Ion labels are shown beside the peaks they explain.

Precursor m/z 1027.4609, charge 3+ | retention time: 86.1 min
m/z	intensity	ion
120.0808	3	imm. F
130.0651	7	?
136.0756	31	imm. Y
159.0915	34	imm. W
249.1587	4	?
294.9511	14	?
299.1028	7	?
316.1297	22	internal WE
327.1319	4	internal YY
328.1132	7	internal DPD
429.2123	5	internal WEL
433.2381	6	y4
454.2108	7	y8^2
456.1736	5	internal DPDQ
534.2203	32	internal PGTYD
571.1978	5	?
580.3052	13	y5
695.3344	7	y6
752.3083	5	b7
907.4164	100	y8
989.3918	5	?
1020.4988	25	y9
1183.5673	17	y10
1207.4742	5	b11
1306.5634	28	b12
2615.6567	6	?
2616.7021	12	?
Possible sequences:
1) FAPGTYDPDQDVWELYYLPDDFSQAK [90%]
Elemental formula: C144H194N30O46; Monoisotopic mass: 3079.3763 Da; Matched intensity: 86%; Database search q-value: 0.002; Neutral mass: 3079.361 Da

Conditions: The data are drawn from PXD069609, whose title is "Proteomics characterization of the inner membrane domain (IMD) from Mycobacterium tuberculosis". The biological source of the sample is Mycobacterium tuberculosis TBR27. Membrane domains of Mycobacterium tuberculosis were separated by sucrose density gradient into the inner membrane domain (IMD) and the conventional plasma membrane-cell wall fraction (PM-CW). Proteomes were compared in biological triplicates. A separate IP experiment used PyrD-HA to purify IMD vesicles, with wild-type as negative control. Conditions of this sample: material: inner membrane domain fraction; medium: Middlebrook 7H9 with OADC. Proteolytic enzyme: trypsin. MS/MS acquired on Q Exactive.